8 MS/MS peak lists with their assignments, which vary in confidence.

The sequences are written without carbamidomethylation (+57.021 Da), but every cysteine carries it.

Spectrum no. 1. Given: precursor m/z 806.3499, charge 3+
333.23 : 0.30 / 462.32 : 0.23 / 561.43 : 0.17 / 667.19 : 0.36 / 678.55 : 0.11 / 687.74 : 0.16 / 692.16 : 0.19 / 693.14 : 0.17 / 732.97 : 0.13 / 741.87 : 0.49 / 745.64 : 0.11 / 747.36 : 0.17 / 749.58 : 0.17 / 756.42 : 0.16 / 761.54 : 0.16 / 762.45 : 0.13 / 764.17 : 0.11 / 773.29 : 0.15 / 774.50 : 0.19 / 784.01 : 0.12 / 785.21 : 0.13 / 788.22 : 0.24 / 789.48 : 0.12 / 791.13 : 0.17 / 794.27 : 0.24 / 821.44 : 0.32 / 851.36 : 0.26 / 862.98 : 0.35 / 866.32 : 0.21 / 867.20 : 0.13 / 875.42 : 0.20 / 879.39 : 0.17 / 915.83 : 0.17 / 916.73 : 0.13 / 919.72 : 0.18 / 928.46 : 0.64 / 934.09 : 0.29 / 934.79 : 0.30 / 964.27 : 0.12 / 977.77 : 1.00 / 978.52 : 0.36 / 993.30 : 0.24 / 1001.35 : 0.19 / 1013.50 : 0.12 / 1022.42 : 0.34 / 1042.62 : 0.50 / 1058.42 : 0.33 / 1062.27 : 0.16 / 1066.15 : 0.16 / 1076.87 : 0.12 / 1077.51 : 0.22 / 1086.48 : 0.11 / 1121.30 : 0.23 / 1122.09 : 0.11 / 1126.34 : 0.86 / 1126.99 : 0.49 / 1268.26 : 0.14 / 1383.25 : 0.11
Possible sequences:
  QQDS[+79.9663]QPEEVM[+15.9949]DVLEMVESVK at M+1 [0.99]
Peaks accounted for:
333.23  y3
462.32  y4
561.43  y5
821.44  y7
934.79  y8
667.19  b5
764.17  b6
1022.42  b8
1121.30  b9
741.87  b12(2+)
862.98  b14(2+)
928.46  b15(2+)
977.77  b16(2+)
1042.62  b17(2+)
732.97  b12-H2O(2+)
749.58  b13-H3PO4(2+)
789.48  b13-H2O(2+)
879.39  b15-H3PO4(2+)
993.30  b17-H3PO4(2+)
1126.34  b19-H2O(2+)
692.16  b11(2+) or y6
875.42  y15(2+) or b7-H2O

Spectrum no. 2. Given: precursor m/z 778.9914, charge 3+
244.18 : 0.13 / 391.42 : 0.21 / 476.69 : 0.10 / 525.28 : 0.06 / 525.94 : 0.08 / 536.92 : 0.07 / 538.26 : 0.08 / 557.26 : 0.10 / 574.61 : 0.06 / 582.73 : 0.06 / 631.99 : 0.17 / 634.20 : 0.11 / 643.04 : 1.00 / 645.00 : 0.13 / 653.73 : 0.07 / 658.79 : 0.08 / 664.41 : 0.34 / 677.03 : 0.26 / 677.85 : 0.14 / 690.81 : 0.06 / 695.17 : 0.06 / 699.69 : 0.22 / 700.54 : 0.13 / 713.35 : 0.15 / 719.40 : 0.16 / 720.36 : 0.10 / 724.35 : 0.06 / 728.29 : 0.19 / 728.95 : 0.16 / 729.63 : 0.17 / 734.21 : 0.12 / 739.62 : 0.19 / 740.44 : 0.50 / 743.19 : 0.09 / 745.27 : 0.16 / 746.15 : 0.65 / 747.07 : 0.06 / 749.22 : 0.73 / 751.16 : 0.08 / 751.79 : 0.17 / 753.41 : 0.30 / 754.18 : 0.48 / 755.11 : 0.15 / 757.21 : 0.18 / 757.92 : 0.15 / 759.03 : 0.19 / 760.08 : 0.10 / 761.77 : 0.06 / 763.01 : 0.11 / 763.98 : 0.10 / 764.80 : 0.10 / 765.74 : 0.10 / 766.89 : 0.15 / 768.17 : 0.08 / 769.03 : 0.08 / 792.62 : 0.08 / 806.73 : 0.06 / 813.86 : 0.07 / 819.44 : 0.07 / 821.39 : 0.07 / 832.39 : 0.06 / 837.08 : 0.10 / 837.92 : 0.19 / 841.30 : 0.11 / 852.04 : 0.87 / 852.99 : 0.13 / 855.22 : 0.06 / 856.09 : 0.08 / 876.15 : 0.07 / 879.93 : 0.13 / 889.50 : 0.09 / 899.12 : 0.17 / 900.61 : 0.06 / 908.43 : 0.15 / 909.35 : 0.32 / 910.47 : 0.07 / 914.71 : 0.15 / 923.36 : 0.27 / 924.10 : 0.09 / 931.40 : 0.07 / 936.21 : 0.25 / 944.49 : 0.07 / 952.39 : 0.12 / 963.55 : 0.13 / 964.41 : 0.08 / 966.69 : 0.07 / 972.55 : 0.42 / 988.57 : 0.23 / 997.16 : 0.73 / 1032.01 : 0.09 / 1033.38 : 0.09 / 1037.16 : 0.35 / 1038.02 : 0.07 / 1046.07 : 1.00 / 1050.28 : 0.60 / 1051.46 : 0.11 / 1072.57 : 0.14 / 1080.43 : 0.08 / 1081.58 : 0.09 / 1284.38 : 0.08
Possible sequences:
  GSHQMS[+79.9663]LDNPDYQQDFFPK at M+1 [0.60]
  GS[+79.9663]HQMSLDNPDYQQDFFPK at M+1 [0.40]
These differ only in where the modification sits.
Peaks accounted for under the best match:
244.18  y2
538.26  y4
909.35  y7
1072.57  y8
536.92  y8(2+)
1284.38  y10
643.04  y10(2+)
699.69  y11(2+)
757.21  y12(2+)
813.86  y13(2+)
821.39  b7
936.21  b8
1050.28  b9
631.99  b11(2+)
713.35  b12(2+)
841.30  b14(2+)
899.12  b15(2+)
972.55  b16(2+)
1046.07  b17(2+)
690.81  y11-H2O(2+)
952.39  b9-H3PO4
476.69  b9-H3PO4(2+)
525.28  b10-H3PO4(2+)
582.73  b11-H3PO4(2+)
664.41  b12-H3PO4(2+)
728.29  b13-H3PO4(2+)
832.39  b14-H2O(2+)
923.36  b16-H3PO4(2+)
997.16  b17-H3PO4(2+)
746.15  precursor-H3PO4(3+)
910.47  y7 13C
1051.46  b9 13C

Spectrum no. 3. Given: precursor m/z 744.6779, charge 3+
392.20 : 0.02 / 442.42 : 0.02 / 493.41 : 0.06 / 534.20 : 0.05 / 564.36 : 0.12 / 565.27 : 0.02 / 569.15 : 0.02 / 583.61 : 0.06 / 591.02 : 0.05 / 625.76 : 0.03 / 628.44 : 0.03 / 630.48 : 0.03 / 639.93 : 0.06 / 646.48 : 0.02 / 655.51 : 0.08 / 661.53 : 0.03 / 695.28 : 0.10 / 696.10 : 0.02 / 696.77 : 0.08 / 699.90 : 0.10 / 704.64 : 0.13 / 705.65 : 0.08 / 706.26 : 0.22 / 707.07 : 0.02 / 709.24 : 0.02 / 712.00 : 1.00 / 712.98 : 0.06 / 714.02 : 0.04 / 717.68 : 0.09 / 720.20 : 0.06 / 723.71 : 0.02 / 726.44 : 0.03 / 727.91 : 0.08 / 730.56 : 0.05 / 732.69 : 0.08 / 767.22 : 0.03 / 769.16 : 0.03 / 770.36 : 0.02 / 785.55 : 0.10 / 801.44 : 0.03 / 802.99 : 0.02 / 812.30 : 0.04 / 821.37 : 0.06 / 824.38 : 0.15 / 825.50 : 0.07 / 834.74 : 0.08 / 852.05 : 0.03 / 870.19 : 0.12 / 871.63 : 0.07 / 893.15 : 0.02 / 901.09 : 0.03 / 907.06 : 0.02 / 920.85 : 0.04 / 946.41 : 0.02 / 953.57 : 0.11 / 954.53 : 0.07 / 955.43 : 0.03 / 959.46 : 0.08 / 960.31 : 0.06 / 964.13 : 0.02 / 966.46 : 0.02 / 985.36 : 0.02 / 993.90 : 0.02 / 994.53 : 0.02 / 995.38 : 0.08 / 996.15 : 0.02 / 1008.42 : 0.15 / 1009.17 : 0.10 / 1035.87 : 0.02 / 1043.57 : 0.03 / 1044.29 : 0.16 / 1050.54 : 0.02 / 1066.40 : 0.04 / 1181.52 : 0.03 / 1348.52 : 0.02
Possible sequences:
  VT[+79.9663]TACQHRNTGTAGLRLS[+79.9663]K at M+1 [0.25]
  VTT[+79.9663]ACQHRNTGTAGLRLS[+79.9663]K at M+1 [0.20]
These differ only in where the modification sits.
Peaks accounted for under the best match:
824.38  y7
704.64  b12(2+)
959.46  b17(2+)
726.44  y7-H3PO4
493.41  y10-H3PO4(2+)
628.44  y12-H3PO4(2+)
1050.54  b9-H3PO4
695.28  b12-H2O(2+)
712.00  precursor-H3PO4(3+)
825.50  y7 13C

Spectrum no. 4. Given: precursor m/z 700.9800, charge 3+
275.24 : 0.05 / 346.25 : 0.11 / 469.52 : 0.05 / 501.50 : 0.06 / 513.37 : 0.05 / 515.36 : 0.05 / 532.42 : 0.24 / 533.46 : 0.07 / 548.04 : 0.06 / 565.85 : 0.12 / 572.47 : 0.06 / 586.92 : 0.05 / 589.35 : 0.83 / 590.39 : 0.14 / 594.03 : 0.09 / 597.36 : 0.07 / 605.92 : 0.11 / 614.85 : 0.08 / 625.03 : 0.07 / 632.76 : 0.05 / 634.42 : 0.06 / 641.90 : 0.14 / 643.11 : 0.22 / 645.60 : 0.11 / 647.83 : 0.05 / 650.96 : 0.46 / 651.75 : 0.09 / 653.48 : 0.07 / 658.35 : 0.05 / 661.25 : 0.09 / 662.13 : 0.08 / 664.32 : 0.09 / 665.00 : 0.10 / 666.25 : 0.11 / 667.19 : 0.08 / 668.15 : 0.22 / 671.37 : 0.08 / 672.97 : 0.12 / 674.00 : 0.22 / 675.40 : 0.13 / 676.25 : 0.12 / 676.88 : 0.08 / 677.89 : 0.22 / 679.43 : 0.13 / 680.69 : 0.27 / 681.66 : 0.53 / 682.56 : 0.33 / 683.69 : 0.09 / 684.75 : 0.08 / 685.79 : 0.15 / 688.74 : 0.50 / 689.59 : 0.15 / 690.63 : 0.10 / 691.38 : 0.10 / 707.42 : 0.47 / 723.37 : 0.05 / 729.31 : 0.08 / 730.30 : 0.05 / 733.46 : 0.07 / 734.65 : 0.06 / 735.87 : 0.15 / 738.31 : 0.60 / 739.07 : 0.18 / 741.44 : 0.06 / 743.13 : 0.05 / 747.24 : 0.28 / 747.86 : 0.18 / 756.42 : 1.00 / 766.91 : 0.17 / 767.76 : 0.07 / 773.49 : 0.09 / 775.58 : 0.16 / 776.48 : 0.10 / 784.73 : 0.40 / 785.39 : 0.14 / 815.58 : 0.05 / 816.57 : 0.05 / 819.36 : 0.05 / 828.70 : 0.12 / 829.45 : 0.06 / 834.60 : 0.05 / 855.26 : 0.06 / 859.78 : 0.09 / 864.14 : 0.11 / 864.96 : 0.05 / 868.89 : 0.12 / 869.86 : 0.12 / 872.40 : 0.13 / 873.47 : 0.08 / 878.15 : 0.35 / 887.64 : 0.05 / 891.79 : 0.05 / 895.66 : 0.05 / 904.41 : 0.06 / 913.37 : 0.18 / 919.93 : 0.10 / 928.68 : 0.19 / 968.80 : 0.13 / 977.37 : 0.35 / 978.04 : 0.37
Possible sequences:
  DRQS[+79.9663]PSTCSEGLLGWAQK at M+1 [0.60]
  DRQSPSTCS[+79.9663]EGLLGWAQK at M+1 [0.15]
  DRQSPS[+79.9663]TCSEGLLGWAQK at M+1 [0.10]
  DRQSPST[+79.9663]CSEGLLGWAQK at M+1 [0.10]
These differ only in where the modification sits.
Peaks accounted for under the best match:
275.24  y2
346.25  y3
532.42  y4
589.35  y5
815.58  y7
872.40  y8
625.03  y11(2+)
675.40  y12(2+)
664.32  b5
614.85  b10(2+)
756.42  b13(2+)
784.73  b14(2+)
878.15  b15(2+)
913.37  b16(2+)
977.37  b17(2+)
565.85  b10-H3PO4(2+)
650.96  b12-H3PO4(2+)
707.42  b13-H3PO4(2+)
735.87  b14-H3PO4(2+)
928.68  b17-H3PO4(2+)
668.15  precursor-H3PO4(3+)
533.46  y4 13C
590.39  y5 13C
873.47  y8 13C

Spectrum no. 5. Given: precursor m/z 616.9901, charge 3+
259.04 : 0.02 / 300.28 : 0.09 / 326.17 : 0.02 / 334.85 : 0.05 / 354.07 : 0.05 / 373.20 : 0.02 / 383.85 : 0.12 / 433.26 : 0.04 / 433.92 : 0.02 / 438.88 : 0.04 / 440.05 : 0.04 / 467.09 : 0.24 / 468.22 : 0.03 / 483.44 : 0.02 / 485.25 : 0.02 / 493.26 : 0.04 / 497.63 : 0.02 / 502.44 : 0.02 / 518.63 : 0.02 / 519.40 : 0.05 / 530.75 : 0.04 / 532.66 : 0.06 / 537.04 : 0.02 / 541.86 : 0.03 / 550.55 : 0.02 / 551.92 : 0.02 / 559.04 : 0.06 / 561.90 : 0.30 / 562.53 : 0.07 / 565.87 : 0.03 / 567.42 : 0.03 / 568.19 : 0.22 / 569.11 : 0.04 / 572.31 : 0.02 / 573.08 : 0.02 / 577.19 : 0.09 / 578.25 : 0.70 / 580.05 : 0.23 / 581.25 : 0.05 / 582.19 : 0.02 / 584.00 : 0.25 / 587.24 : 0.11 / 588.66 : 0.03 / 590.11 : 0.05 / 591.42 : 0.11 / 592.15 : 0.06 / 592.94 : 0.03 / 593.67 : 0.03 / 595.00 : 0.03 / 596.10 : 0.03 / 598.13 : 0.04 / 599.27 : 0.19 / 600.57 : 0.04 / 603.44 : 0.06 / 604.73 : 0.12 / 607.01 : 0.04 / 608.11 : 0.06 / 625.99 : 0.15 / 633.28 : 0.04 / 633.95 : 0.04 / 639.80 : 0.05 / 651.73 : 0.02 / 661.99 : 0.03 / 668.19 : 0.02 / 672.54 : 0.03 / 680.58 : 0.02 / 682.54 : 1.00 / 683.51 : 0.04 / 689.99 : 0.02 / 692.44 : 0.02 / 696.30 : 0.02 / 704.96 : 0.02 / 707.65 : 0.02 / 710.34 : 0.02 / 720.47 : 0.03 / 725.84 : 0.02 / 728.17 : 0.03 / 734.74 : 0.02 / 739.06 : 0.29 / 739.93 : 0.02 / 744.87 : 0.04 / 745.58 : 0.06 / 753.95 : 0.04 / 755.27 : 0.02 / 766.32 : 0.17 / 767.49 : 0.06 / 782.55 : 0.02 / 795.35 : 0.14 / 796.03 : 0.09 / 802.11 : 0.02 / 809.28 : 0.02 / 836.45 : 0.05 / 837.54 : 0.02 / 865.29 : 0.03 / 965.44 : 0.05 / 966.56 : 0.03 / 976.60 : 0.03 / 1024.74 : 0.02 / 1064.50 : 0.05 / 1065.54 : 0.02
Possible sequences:
  EEIIIQKEVS[+79.9663]PEVVR at M+1 [0.99]
Peaks accounted for:
373.20  y3
599.27  y5
300.28  y5(2+)
766.32  y6
383.85  y6(2+)
561.90  y9(2+)
625.99  y10(2+)
682.54  y11(2+)
795.35  y13(2+)
577.19  y10-H3PO4(2+)
739.06  y12(2+) or b13-H3PO4(2+)
584.00  precursor-H3PO4(3+)

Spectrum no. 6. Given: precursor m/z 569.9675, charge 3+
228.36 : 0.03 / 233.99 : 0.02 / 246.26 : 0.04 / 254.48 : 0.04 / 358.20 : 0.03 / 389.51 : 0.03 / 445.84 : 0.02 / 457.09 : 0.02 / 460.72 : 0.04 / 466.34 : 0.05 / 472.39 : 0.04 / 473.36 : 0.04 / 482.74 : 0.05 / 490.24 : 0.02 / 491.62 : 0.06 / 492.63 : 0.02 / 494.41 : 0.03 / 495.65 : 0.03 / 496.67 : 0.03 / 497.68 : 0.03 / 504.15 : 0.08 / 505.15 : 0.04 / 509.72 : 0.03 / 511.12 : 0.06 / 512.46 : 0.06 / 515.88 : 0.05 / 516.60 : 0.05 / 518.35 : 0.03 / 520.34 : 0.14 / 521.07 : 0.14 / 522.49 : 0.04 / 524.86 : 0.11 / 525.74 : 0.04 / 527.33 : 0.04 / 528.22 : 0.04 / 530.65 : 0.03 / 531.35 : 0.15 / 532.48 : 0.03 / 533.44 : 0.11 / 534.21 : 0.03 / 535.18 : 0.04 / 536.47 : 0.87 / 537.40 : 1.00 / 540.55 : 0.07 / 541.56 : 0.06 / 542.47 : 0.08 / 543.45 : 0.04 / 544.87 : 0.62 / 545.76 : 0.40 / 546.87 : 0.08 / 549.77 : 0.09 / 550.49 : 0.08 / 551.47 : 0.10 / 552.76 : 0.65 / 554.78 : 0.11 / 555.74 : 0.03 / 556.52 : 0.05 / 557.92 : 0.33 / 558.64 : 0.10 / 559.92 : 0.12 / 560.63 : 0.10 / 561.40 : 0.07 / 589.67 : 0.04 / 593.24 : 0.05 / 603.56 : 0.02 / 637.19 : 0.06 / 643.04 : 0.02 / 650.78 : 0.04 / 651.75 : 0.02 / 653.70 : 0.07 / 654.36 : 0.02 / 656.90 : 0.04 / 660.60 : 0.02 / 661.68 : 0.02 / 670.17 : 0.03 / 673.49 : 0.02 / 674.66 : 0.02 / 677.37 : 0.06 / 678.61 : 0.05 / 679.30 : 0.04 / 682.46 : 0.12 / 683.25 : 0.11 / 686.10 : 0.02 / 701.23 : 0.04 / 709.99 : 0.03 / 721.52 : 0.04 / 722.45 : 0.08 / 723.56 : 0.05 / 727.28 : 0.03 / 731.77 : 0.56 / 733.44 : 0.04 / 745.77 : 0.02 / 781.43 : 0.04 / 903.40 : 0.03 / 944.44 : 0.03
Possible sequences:
  RPT[+79.9663]SIKTEGKPADVK at M+1 [0.25]
  RPTS[+79.9663]IKTEGKPADVK at M+1 [0.20]
These differ only in where the modification sits.
Peaks accounted for under the best match:
246.26  y2
944.44  y9
521.07  b14(3+)
504.15  b4-H2O
682.46  b13-H3PO4(2+)
722.45  b13-H2O(2+)
731.77  b13(2+) or b14-H3PO4(2+)

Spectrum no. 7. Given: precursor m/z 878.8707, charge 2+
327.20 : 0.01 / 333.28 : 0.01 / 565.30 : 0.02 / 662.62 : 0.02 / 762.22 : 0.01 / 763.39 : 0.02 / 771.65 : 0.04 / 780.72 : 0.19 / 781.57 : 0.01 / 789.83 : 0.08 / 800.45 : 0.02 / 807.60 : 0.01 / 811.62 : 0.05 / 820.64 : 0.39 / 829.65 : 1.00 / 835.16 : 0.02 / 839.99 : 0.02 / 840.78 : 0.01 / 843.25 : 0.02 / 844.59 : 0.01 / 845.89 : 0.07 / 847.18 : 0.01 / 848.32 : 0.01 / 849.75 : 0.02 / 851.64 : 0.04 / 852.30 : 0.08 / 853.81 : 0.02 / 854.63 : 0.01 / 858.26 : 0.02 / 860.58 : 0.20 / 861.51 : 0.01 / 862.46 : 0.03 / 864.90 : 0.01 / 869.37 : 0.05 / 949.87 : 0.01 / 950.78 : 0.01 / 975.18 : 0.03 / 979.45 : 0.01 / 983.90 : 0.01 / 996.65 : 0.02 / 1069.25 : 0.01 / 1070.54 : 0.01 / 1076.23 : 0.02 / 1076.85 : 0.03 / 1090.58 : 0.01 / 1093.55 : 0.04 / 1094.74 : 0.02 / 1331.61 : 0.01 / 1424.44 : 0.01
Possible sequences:
  S[+79.9663]RTAS[+79.9663]GSSVTSLEGTR at M+1 [0.50]
  SRT[+79.9663]AS[+79.9663]GSSVTSLEGTR at M+1 [0.25]
These differ only in where the modification sits.
Peaks accounted for under the best match:
862.46  y8
1093.55  y11
327.20  b3-H3PO4
565.30  b5-H3PO4
975.18  b9-H2O
996.65  b10-H3PO4
829.65  precursor-H3PO4(2+)
869.37  precursor-H2O(2+)
1094.74  y11 13C

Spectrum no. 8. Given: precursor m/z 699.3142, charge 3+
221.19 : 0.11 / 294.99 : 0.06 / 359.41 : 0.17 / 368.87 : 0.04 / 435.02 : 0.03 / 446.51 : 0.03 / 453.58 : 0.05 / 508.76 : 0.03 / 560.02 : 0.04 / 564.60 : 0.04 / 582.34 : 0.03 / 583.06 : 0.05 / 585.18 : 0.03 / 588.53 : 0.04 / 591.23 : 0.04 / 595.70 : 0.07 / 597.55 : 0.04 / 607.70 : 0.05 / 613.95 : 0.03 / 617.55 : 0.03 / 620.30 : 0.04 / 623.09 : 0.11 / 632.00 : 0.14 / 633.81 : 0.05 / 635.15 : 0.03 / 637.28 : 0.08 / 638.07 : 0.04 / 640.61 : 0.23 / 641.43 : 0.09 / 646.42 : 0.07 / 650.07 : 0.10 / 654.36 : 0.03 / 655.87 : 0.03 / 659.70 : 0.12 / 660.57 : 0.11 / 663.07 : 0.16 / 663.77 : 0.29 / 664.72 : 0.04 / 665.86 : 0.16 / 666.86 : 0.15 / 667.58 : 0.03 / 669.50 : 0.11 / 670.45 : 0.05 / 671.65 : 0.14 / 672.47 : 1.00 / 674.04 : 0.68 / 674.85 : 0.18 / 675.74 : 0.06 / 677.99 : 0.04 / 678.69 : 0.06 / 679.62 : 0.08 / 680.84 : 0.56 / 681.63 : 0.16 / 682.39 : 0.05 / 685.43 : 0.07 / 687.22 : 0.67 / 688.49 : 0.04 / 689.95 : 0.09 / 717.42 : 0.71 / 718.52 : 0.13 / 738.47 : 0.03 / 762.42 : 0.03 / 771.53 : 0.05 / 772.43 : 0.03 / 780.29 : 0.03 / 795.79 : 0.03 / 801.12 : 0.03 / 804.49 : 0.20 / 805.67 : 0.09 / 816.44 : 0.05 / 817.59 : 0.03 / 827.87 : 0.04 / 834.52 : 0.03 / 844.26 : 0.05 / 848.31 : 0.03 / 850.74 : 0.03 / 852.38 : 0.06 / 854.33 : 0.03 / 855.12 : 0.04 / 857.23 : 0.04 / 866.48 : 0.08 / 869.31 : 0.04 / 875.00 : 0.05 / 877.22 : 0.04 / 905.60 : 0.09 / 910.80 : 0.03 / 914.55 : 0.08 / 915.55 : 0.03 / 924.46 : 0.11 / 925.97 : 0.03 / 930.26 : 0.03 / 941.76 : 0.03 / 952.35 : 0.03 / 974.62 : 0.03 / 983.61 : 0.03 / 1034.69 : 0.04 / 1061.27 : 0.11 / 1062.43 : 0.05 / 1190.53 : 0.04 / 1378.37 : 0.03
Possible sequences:
  S[+79.9663]KSDSDTLFETSPSSVATR at M+1 [0.40]
  SKS[+79.9663]DSDTLFETSPSSVATR at M+1 [0.30]
  SKSDS[+79.9663]DTLFETSPSSVATR at M+1 [0.20]
  SKSDSDT[+79.9663]LFETSPSSVATR at M+1 [0.05]
These differ only in where the modification sits.
Peaks accounted for under the best match:
620.30  y6
717.42  y7
359.41  y7(2+)
804.49  y8
905.60  y9
585.18  b5
914.55  b8
1061.27  b9
1190.53  b10
646.42  b11(2+)
738.47  b13(2+)
875.00  b16(2+)
597.55  b11-H3PO4(2+)
640.61  b12-H3PO4(2+)
680.84  b12-H2O(2+)
718.52  y7 13C
805.67  y8 13C
915.55  b8 13C
1062.43  b9 13C

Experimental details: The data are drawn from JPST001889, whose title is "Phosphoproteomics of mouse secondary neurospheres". Taxonomy: Mus musculus. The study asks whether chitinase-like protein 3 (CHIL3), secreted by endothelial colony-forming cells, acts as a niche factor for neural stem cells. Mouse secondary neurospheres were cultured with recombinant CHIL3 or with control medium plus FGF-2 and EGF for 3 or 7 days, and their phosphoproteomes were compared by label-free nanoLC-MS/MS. Peptides were generated by digestion with trypsin. MS used: LTQ Orbitrap. Fragment tolerance: 0.5 m/z.